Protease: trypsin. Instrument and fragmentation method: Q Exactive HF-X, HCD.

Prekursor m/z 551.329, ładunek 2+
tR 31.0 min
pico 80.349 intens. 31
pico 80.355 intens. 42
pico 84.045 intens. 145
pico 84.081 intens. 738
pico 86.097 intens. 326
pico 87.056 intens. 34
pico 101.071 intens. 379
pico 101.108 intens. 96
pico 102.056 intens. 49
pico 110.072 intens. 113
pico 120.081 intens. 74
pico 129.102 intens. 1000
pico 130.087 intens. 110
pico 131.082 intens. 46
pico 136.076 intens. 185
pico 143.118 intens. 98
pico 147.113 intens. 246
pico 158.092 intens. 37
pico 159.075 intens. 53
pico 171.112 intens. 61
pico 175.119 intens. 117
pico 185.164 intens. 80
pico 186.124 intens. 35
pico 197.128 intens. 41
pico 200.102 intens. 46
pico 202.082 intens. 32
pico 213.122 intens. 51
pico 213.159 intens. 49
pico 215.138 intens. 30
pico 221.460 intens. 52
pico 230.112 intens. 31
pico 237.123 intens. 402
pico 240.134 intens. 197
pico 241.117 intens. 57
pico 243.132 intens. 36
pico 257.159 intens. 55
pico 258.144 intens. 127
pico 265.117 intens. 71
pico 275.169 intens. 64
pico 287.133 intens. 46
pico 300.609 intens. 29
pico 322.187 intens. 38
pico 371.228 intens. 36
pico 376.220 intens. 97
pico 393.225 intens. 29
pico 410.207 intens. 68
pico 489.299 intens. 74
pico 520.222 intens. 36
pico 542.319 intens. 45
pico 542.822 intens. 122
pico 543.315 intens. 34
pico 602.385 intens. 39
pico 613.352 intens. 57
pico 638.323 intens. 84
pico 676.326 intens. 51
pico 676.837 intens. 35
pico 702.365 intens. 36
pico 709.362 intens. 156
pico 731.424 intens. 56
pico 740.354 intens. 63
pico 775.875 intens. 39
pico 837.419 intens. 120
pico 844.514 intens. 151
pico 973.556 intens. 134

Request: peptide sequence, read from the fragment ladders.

The uncharged mass of the precursor at m/z 551.329 (2+) is 1100.643 Da.

y ladder as read from the C-terminus, with water plus a proton (19.018) as the base:
y1 147.113: +128.095 = K
y2 275.169: +128.056 = Q
y3 376.220: +101.051 = T
y4 489.299: +113.079 = L/I
y5 602.385: +113.086 = L/I
y6 731.424: +129.039 = E
y7 844.514: +113.090 = L/I
y8 973.556: +129.042 = E
Gap from the last y ion to MH+: 128.09 = K

b series, read from the N-terminus, starting from a proton (1.007):
b2 258.144: +257.137 = a gap, perhaps E + K, or R + T
b3 371.228: +113.084 = L/I
b5 613.352: +242.124 = a gap, perhaps E + L/I, or K + N

The peptide in the match is KEIEILTQK, at 1100.644 Da by calculation. The mass differences alone cannot distinguish L from I.

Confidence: high
Ion assignments: 84.045 -> E-H2O immonium; 84.081 -> K-NH3 immonium; 86.097 -> L/I immonium; 101.071 -> Q immonium; 101.108 -> a1; 102.056 -> E immonium; 129.102 -> y1-H2O; 130.087 -> y1-NH3; 147.113 -> y1; 240.134 -> b2-H2O; 241.117 -> b2-NH3; 257.159 -> y2-H2O; 258.144 -> b2; 275.169 -> y2; 371.228 -> b3; 376.220 -> y3; 489.299 -> y4; 542.319 -> prec-H2O++; 542.822 -> prec-NH3++; 602.385 -> y5; 613.352 -> b5; 731.424 -> y6; 844.514 -> y7; 973.556 -> y8
Further peaks fit a co-eluting peptide: TYQASSAAFR, charge 2, m/z 551.27; its peaks: 175.119 -> y1; 265.117 -> b2; 322.187 -> y2; 393.225 -> y3; 638.323 -> y6; 709.362 -> y7; 837.419 -> y8